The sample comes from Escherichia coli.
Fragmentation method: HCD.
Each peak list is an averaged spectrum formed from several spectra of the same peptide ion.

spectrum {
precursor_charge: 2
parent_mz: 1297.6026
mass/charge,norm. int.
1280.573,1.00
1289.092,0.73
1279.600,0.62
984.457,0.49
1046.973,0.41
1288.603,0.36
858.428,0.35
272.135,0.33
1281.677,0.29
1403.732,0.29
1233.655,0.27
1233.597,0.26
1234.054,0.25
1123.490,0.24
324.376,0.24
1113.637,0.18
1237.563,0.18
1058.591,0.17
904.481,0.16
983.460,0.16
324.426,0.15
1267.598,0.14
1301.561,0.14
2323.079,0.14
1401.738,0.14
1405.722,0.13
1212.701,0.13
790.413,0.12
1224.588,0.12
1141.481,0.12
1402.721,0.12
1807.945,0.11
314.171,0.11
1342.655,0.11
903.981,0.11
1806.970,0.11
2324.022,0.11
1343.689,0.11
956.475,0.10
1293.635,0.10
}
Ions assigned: 1289.092 [p-NH3++], 1046.973 [b20++], 1288.603 [p-H2O++], 272.135 [b2+], 1123.490 [b22-H2O++], 1301.561 [y14+], 2323.079 [y23+], 314.171 [y3-NH3+], 1293.635 [b11+]
Ranked matches:
- RDVRPPAGWEEPGASNNSGDNGSPK (60%)